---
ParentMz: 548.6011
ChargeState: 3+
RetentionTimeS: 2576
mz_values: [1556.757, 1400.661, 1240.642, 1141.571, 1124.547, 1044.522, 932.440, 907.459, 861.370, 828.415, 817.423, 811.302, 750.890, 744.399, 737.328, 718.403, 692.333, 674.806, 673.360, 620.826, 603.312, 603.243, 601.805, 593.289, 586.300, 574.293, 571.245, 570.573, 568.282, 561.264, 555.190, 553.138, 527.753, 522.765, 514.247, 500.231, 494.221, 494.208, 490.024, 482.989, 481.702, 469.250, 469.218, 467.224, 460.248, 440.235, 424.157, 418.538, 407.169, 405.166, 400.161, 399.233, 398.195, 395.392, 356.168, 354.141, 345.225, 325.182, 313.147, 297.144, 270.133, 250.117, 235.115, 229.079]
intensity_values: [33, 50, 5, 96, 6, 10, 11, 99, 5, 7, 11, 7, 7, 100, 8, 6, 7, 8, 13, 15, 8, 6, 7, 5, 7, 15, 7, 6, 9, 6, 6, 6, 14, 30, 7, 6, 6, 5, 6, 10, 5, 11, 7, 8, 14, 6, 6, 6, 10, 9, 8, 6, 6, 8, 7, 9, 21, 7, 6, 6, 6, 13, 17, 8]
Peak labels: 345.225 (y3 +GIR), 460.248 (y4 +D), 574.293 (y5 +N), 673.360 (y6 +V), 744.399 (y7 +A), 907.459 (y8 +Y), 1044.522 (y9 +H), 522.765 (y9^2), 1141.571 (y10 +P), 1240.642 (y11 +V), 620.826 (y11^2), 1400.661 (y12 +C[Carbamidomethyl]), 1556.757 (y14 +GV), 737.328 (b7), 514.247 (y9-17^2), 1124.547 (y10-17), 692.333 (y12-17^2), 469.218 (int(PHYA))
Best hit: SGVC[Carbamidomethyl]VPHYAVNDGIR
Assignment confidence: 99%
PTMs: carbamidomethylation on C4
Elemental formula: C70H110N22O22S
Monoisotopic mass: 1642.7886 Da
Precursor mass error: -4.3 ppm
Explained intensity: 60%
Cleavages seen: 11 of 14
Source protein: trypsin (LOC113041663, A0A6P6J7B0)
Order taken from the database: G2-V3, G13-R15

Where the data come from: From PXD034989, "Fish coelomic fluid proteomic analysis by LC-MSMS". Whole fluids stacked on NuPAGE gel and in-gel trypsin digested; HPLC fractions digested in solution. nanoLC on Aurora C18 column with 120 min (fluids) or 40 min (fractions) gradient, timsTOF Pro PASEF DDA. The proteins had been digested by trypsin. Instrument | timsTOF Pro.